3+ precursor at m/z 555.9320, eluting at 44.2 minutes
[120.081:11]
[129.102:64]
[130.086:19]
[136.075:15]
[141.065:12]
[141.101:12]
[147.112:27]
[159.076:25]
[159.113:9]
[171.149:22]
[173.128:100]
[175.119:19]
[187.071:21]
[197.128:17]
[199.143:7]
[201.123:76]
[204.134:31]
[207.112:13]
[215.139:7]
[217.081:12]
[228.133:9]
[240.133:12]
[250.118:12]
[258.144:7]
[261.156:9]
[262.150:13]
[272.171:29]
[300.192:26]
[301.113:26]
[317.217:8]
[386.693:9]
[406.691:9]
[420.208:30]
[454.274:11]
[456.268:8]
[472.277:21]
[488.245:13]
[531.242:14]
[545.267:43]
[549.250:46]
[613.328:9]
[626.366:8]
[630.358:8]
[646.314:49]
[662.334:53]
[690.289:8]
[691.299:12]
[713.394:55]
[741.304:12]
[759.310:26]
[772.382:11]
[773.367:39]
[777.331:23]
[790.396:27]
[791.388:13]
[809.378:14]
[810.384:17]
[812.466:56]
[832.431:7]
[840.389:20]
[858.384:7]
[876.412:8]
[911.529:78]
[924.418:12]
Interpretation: EKDTTDSVQIESEGK
Conf.: firm
Formula: C67H112N18O31 | Mass error: +0.0 ppm | Measured neutral mass: 1664.774 Da | Order not fixed by the main ion series: E1-K2, D3-D6, S12-E13
Ions assigned: 129.10 is y1-H2O, 662.33 is y6, 549.25 is y5, 773.37 is y7-NH3, 204.13 is y2, 420.21 is y4, 147.11 is y1, 790.40 is y7, 759.31 is b7-H2O, 777.33 is b7, 130.09 is y1-NH3, 531.24 is y5-H2O, 240.13 is b2-H2O, 772.38 is y7-H2O, 386.69 is y7-H2O 2+, 690.29 is b6, 258.14 is b2, 858.38 is b8-H2O
Probably co-isolated: DANYTGPESR [z=2] - 175.12 is y1, 187.07 is b2, 262.15 is y2, 301.11 is b3, 488.25 is y4, 545.27 is y5, 646.31 is y6, 809.38 is y7

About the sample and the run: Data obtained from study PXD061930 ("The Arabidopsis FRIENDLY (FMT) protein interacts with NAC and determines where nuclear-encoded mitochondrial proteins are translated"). organism=Arabidopsis thaliana. The peptides come from proteins digested with trypsin. Measurements were performed with Q Exactive Plus as the instrument.